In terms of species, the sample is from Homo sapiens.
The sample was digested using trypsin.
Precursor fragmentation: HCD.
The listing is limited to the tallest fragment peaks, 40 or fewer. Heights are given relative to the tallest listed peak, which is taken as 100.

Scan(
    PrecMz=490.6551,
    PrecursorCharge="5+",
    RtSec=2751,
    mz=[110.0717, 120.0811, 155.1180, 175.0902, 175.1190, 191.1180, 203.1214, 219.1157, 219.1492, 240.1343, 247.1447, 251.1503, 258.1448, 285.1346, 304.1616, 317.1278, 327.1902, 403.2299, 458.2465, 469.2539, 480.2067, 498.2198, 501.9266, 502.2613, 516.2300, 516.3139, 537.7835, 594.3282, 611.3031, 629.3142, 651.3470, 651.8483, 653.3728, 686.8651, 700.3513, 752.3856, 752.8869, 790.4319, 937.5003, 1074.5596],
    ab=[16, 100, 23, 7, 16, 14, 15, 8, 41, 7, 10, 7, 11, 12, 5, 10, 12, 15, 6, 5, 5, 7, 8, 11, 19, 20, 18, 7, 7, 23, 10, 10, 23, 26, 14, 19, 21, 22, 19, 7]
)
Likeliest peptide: KEEELAFVMANLHFHHLVER (99%)
Formula: C111H169N31O30S | Theoretical neutral mass: 2448.2372 Da | Bond coverage: 16 of 19 | Residues whose order the peaks leave open: K1-E2, F7-V8
Assigned peaks: {"H immonium": 110.0717, "F immonium": 120.0811, "y1": 175.1190, "internal FV-CO": 219.1492, "b2-H2O": 240.1343, "internal FV": 247.1447, "internal LH": 251.1503, "b2": 258.1448, "internal HF": 285.1346, "y2": 304.1616, "internal MAN": 317.1278, "y5^2": 327.1902, "y3": 403.2299, "y11^3": 458.2465, "y7^2": 469.2539, "b4-H2O": 498.2198, "y12^3": 501.9266, "y12^3 M+1": 502.2613, "b4": 516.2300, "y4": 516.3139, "y8^2": 537.7835, "y9^2": 594.3282, "b5-H2O": 611.3031, "b5": 629.3142, "y10^2": 651.3470, "y10^2 M+1": 651.8483, "y5": 653.3728, "y11^2": 686.8651, "b6": 700.3513, "y12^2": 752.3856, "y12^2 M+1": 752.8869, "y6": 790.4319, "y7": 937.5003, "y8": 1074.5596}